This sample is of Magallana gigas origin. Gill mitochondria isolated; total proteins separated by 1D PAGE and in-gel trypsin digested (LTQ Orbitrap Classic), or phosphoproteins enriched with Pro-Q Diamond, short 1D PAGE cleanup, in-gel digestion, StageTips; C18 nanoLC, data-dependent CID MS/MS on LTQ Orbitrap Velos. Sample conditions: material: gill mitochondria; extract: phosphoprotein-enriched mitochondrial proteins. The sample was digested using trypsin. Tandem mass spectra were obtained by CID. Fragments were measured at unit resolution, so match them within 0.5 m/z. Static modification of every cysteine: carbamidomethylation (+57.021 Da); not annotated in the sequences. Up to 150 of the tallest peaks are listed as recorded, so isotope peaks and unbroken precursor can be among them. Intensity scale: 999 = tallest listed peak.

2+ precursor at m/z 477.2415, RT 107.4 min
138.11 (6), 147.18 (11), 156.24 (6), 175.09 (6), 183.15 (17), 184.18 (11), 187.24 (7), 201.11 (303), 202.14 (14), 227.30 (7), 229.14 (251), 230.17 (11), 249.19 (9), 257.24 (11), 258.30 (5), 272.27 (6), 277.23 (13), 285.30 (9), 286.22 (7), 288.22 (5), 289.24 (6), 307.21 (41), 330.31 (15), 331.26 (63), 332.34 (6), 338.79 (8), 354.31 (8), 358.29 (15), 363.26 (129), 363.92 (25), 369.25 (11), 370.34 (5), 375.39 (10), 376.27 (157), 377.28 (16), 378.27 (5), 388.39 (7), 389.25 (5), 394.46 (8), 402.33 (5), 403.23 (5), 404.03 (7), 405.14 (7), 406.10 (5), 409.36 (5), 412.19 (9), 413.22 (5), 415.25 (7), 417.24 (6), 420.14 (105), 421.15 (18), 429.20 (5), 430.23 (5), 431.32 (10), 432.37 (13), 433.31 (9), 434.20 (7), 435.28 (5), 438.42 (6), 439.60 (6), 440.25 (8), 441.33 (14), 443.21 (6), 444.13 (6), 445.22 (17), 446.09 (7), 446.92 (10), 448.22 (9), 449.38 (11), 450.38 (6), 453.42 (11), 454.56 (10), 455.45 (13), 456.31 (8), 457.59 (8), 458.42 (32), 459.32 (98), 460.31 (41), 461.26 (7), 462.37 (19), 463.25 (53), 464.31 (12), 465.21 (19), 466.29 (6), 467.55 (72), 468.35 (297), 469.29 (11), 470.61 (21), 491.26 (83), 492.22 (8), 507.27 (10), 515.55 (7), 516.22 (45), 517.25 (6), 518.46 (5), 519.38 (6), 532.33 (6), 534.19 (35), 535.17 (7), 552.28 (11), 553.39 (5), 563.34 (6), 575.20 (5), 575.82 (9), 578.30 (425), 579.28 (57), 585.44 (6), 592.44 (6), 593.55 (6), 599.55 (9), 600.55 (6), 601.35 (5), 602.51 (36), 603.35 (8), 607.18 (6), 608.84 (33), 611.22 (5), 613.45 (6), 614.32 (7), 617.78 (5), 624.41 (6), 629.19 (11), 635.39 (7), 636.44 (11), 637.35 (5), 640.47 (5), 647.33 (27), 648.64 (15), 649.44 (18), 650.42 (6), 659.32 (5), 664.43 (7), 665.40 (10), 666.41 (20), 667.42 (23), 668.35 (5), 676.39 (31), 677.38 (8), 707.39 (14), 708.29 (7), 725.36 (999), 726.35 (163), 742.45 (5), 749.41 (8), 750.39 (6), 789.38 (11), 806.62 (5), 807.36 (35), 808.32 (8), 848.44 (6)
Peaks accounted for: 725.36 = y6; 578.30 = y5; 201.11 = a2; 468.35 = precursor-H2O^2; 229.14 = b2; 726.35 = y6 isotope; 376.27 = b3; 363.26 = y6^2; 420.14 = y3; 491.26 = y4; 579.28 = y5 isotope; 463.25 = b4; 516.22 = b5-H2O; 307.21 = y2; 807.36 = b7; 534.19 = b5; 647.33 = b6; 421.15 = y3 isotope; 377.28 = b3 isotope; 464.31 = b4 isotope; 492.22 = y4 isotope; 808.32 = b7 isotope; 535.17 = b5 isotope; 517.25 = b5-H2O isotope
Suggested sequence: DLFSALCK
Probability correct: 99%
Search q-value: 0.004
Peptide ends: one end was not made by the enzyme